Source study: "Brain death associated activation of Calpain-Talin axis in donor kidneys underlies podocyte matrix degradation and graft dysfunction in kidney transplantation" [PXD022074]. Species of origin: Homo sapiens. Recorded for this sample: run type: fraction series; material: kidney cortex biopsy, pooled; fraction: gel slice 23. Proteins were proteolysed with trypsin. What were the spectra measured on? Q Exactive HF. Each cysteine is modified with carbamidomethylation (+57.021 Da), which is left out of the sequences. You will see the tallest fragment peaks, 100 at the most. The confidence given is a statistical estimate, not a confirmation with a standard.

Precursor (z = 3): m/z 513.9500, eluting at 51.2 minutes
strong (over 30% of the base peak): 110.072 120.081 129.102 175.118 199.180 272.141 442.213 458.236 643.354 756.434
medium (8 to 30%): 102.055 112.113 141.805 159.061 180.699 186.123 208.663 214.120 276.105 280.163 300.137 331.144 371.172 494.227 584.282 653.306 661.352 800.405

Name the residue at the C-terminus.
The residue is arginine (R).

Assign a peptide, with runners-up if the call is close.
(+26.02)-LCAAAASILGKPADR - good

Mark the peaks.
175.118 is y1, 458.236 is y4, 643.354 is y6, 756.434 is y7, 300.137 is b2, 371.172 is b3, 442.213 is b4, 584.282 is b6, 653.306 is b7-H2O, 112.113 is a1, 272.141 is a2, 186.123 is int GK, 214.120 is int AAA

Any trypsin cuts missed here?
It has none.

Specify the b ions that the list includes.
b2, b3, b4 and b6.

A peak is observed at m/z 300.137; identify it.
m/z 300.137 is labelled b2, which refers to the first 2 residues (LC), charge 1+.

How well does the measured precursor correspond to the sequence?
Compared with the calculated m/z (513.9486), the error amounts to +2.8 ppm.